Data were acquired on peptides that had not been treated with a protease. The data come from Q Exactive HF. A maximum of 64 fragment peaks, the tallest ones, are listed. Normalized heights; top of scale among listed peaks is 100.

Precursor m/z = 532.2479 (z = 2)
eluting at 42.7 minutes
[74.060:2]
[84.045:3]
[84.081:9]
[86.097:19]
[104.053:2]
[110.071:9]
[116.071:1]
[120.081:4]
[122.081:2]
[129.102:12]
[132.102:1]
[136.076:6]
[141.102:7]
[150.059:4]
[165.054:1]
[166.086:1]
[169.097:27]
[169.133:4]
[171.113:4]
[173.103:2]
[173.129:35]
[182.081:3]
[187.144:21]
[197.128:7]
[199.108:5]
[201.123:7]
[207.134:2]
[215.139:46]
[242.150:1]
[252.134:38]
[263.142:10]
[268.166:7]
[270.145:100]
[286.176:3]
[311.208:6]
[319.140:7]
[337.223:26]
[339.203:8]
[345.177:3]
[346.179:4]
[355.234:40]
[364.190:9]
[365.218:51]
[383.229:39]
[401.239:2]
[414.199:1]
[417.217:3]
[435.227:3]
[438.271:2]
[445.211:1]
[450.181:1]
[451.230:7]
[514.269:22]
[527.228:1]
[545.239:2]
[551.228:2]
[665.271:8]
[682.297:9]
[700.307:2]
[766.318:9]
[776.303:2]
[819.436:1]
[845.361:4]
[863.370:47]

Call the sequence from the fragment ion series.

The precursor at m/z 532.2479 with charge 2+ has a neutral mass of 1062.481 Da.

y ladder from the C-terminus, baseline water + proton = 19.018:
y1 182.081: +163.063 = Y
y2 319.140: +137.059 = H
y3 450.181: +131.041 = M
y4 551.228: +101.047 = T
y5 665.271: +114.043 = N
y6 766.318: +101.047 = T
y7 863.370: +97.052 = P
Whole peptide (MH+) minus the last y ion: 200.12 = a gap (could be L/I + S, or T + V, in either order)

That gives [200.12]PTNTMHY; these steps do not settle the rest.

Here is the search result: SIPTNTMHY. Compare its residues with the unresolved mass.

Gap 200.12 -> SI (200.116)
Calculated mass 1062.480 Da; observed 1062.481 Da.

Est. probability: 99%
Annotation:
imm(T)	74.060
imm(L/I)	86.097
imm(M)	104.053
imm(H)	110.071
imm(Y)	136.076
a2+	173.129
y1+	182.081
b2+	201.123
y2+	319.140
internal-PTNT	414.199
y3+	450.181
internal-PTNTM	545.239
y4+	551.228
y5+	665.271
internal-PTNTMH	682.297
y6+	766.318
y7-H2O+	845.361
y7+	863.370